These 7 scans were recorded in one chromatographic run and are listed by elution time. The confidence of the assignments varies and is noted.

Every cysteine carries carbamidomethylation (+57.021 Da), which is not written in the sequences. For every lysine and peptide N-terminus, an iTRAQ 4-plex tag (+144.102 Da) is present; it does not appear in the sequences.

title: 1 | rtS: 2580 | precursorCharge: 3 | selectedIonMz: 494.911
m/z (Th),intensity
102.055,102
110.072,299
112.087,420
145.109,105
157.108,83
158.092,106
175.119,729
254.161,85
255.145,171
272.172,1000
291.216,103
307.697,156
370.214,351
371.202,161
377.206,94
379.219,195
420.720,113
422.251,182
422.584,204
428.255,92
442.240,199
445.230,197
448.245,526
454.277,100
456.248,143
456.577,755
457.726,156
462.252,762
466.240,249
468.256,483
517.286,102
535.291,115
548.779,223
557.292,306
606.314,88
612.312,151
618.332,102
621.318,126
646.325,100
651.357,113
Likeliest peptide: ESREERLS[+79.9663]PR (very high)
Elemental formula: C54[13C]3H100N20[15N]O23P
Precursor neutral mass: 1481.711 Da
Annotation: 272.172 [y_2]; 462.252 [p-H3PO4+++]; 175.119 [y_1]; 112.087 [immonium R-NH3]; 370.214 [y_6-H3PO4++]; 557.292 [b_8-H3PO4++]; 466.240 [b_6++]; 255.145 [y_2-NH3]; 457.726 [b_6-NH3++]; 158.092 [y_1-NH3]; 145.109 [whole tag]; 618.332 [a_4]; 102.055 [immonium E]; 517.286 [b_3]; 454.277 [y_4-H3PO4]; 646.325 [b_4]; 254.161 [y_2-H2O]; 157.108 [y_1-H2O]

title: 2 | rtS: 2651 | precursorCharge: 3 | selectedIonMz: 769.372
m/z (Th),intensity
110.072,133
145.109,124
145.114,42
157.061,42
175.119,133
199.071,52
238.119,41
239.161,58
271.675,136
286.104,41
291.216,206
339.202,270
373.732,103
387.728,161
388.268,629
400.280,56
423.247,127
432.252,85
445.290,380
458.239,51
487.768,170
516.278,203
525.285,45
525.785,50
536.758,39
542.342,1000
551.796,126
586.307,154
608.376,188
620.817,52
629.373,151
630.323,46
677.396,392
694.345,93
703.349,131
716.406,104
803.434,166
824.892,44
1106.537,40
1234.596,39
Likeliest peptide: VRAHS[+79.9663]PAEGASSESSSPGPK (very high)
Elemental formula: C87[13C]6H153N28[15N]2O36P
Precursor neutral mass: 2305.094 Da
Annotation: 542.342 [y_4]; 388.268 [y_2]; 677.396 [b_5-H3PO4]; 445.290 [y_3]; 339.202 [b_5-H3PO4++]; 291.216 [y_1]; 516.278 [b_9-H3PO4++]; 608.376 [b_4]; 487.768 [b_8-H3PO4++]; 803.434 [y_7]; 387.728 [b_6-H3PO4++]; 629.373 [y_5]; 271.675 [y_4++]; 110.072 [immonium H]; 703.349 [b_13-H3PO4++]; 423.247 [b_7-H3PO4++]; 551.796 [b_10-H3PO4++]; 145.109 [whole tag]; 716.406 [y_6]; 400.280 [b_2]; 1106.537 [y_10]; 1234.596 [y_12]; 536.758 [b_8++]

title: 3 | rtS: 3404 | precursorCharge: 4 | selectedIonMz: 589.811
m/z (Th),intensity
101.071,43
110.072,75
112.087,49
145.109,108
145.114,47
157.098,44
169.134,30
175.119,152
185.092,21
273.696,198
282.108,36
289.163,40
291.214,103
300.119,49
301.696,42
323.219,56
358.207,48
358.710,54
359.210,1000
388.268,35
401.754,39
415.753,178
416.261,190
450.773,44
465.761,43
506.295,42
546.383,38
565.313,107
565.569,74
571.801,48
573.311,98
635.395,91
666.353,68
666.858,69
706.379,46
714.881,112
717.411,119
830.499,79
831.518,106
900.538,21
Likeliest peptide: NAKDIPSDTQS[+79.9663]PVSTKR (very high)
Elemental formula: C88[13C]9H167N27[15N]3O35P
Precursor neutral mass: 2355.215 Da
Annotation: 359.210 [b_4++]; 416.261 [y_6++]; 415.753 [b_5++]; 175.119 [y_1]; 717.411 [b_4]; 714.881 [y_12-H3PO4++]; 145.109 [whole tag]; 565.313 [b_8++]; 831.518 [y_6]; 635.395 [y_4]; 830.499 [b_5]; 666.858 [y_11-H3PO4++ 13C]; 666.353 [y_11-H3PO4++]; 112.087 [immonium R-NH3]; 300.119 [internal PSD]; 157.098 [internal PS-CO]; 450.773 [y_7-H3PO4++]; 101.071 [immonium Q]; 301.696 [b_3++]; 282.108 [internal PSD-H2O]; 185.092 [internal PS]; 900.538 [y_7-H3PO4]

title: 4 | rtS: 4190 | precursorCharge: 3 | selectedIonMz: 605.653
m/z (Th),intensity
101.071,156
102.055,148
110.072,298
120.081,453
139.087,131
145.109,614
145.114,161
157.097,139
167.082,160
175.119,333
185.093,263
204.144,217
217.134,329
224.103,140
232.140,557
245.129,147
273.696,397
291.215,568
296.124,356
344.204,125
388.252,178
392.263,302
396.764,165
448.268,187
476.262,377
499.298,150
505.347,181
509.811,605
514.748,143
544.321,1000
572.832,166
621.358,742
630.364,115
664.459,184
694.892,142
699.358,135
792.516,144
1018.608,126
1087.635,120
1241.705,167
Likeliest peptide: SPFPGS[+79.9663]PEQTKK (very high)
Elemental formula: C70[13C]9H128N18[15N]3O25P
Precursor neutral mass: 1813.937 Da
Annotation: 544.321 [y_7-H3PO4++]; 621.358 [y_9-H3PO4++]; 145.109 [whole tag]; 509.811 [y_6++]; 291.215 [y_1]; 232.140 [b_1]; 120.081 [immonium F]; 273.696 [y_2-NH3++]; 476.262 [b_3]; 217.134 [internal PF-CO]; 204.144 [a_1]; 448.268 [a_3]; 664.459 [y_3]; 388.252 [y_4-NH3++]; 1241.705 [y_9-H3PO4]; 572.832 [y_8-H3PO4++]; 396.764 [y_4++]; 101.071 [immonium Q]; 102.055 [immonium E]; 245.129 [internal PF]; 792.516 [y_4]; 694.892 [y_10-H3PO4++]; 699.358 [b_6-H3PO4]; 1018.608 [y_6]; 1087.635 [y_7-H3PO4]

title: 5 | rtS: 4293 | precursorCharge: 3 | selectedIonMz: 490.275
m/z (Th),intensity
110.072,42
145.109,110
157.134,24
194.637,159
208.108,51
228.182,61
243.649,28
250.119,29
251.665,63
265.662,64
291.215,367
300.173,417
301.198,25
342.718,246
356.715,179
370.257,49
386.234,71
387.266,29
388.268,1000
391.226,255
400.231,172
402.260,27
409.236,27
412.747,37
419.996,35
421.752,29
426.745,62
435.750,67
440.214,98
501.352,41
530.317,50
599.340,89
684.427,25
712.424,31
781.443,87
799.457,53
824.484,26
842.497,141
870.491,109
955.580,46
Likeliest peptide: RTQS[+79.9663]LSALPK (very high)
Elemental formula: C55[13C]6H110N17[15N]2O20P
Precursor neutral mass: 1467.803 Da
Annotation: 388.268 [y_2]; 300.173 [b_4-H3PO4++]; 291.215 [y_1]; 356.715 [b_5-H3PO4++]; 400.231 [b_6-H3PO4++]; 194.637 [y_2++]; 145.109 [whole tag]; 870.491 [b_7-H3PO4]; 440.214 [b_6-H2O++]; 599.340 [b_4-H3PO4]; 435.750 [b_7-H3PO4++]; 265.662 [b_3++]; 799.457 [b_6-H3PO4]; 530.317 [b_3]; 370.257 [y_2-H2O]; 501.352 [y_3]; 712.424 [b_5-H3PO4]; 402.260 [b_2]

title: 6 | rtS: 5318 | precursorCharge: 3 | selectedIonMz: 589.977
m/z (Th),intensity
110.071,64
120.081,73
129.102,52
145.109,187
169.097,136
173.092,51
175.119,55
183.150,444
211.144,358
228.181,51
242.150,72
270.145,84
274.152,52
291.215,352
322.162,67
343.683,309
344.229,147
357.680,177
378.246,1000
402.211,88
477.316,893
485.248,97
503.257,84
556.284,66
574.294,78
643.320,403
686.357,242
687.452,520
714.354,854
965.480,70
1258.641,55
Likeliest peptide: EQTAS[+79.9663]APATPLVSK (very high)
Elemental formula: C68[13C]6H127N18[15N]2O27P
Precursor neutral mass: 1766.909 Da
Annotation: 378.246 [y_2]; 477.316 [y_3]; 714.354 [b_6-H3PO4]; 687.452 [y_5]; 183.150 [internal PL-CO]; 643.320 [b_5-H3PO4]; 211.144 [internal PL]; 291.215 [y_1]; 145.109 [whole tag]; 344.229 [y_5++]; 169.097 [internal AP]; 485.248 [b_3-H2O]; 402.211 [b_2]; 270.145 [internal PAT]; 503.257 [b_3]; 574.294 [b_4]; 556.284 [b_4-H2O]; 274.152 [b_1]; 173.092 [internal TA]

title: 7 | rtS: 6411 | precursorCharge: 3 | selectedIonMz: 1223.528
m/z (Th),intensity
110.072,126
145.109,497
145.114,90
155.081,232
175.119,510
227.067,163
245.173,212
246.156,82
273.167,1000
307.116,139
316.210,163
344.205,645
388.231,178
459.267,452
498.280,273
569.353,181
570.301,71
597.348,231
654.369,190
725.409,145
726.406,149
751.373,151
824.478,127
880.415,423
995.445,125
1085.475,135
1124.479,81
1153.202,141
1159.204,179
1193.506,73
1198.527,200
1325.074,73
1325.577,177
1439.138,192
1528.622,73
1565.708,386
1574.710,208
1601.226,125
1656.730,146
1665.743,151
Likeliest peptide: QAPGVGAVGGAS[+79.9663]PEREEVGAGYNS[+79.9663]EDEYEAAAAR (moderate); or QAPGVGAVGGAS[+79.9663]PEREEVGAGY[+79.9663]NSEDEYEAAAAR (very low)
Precursor neutral mass: 3667.562 Da
Annotation, assuming the first: 273.167 [b_1]; 344.205 [b_2]; 175.119 [y_1]; 145.109 [whole tag]; 459.267 [y_5]; 880.415 [y_8]; 498.280 [b_4]; 155.081 [internal PG]; 597.348 [b_5]; 245.173 [a_1]; 654.369 [b_6]; 569.353 [a_5]; 388.231 [y_4]; 316.210 [a_2]; 751.373 [y_7]; 725.409 [b_7]; 824.478 [b_8]; 995.445 [y_9]; 246.156 [y_2]; 1124.479 [y_10]; 1193.506 [y_11-H3PO4]; 570.301 [y_6-H2O]

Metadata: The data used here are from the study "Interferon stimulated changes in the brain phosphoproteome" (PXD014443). Species of origin: Mus musculus. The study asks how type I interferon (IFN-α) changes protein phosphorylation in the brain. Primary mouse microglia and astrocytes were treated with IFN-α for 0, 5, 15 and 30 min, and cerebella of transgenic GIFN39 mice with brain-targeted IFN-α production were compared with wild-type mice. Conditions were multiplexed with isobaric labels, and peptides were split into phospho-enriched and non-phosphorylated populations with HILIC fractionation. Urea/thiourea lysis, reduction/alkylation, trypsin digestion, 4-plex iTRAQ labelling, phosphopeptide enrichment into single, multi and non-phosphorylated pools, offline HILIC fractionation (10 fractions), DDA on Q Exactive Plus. Sample details: material: primary astrocytes; extract: singly phosphorylated peptides; fraction: 2. Enzyme used for proteolysis: trypsin.